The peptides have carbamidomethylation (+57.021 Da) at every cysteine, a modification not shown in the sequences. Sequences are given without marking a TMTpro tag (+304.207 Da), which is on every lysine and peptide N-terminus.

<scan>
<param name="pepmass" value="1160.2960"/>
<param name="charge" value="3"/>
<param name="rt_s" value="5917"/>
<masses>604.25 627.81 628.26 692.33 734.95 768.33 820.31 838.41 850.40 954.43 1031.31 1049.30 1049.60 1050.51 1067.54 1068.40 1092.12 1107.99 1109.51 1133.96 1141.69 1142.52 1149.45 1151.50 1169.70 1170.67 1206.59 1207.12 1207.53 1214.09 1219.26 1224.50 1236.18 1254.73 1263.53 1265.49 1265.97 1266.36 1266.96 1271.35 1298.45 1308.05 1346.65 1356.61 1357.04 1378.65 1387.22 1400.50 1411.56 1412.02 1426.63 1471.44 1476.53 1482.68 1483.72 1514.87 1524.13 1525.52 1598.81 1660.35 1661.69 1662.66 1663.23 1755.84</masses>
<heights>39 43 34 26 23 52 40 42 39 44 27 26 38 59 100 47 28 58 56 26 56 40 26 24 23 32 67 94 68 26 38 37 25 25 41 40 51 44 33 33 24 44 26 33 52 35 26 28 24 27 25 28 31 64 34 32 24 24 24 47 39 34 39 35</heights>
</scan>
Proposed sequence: QGYDVSIPVYSPLSAEVDLPEKGPGPR
Confidence: 0.90
Modified residues: only the fixed ones
Matched intensity: 33%
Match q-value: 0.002
Neutral mass: 3477.866 Da
Order not fixed by the main ion series: G2-D4, V5-S6, P8-Y10, S11-L13, S14-E16, V17-D18, P20-R27
Explained peaks: 627.81 is y9++; 734.95 is y11++; 768.33 is b4+; 850.40 is b5-NH3+; 954.43 is b6+; 1050.51 is b7-NH3+; 1067.54 is b7+; 1068.40 is b7+ M+1; 1141.69 is y8+; 1142.52 is y8+ M+1; 1169.70 is b19++; 1207.12 is y20++; 1254.73 is y9+; 1263.53 is y21++ or b9+; 1356.61 is y23++; 1426.63 is b10+; 1524.13 is y26++; 1755.84 is y14+

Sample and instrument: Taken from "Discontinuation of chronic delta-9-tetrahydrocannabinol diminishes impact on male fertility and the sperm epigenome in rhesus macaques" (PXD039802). Sampled organism(s): Macaca mulatta. Recorded for this sample: run type: fraction series; material: seminal fluid; mixed conditions: pre-THC, moderate THC, heavy THC and post-discontinuation samples plus pooled reference. Digested with trypsin. The experiment used Orbitrap Fusion as its mass spectrometer. The fragment scans are low resolution (about ±0.5 m/z).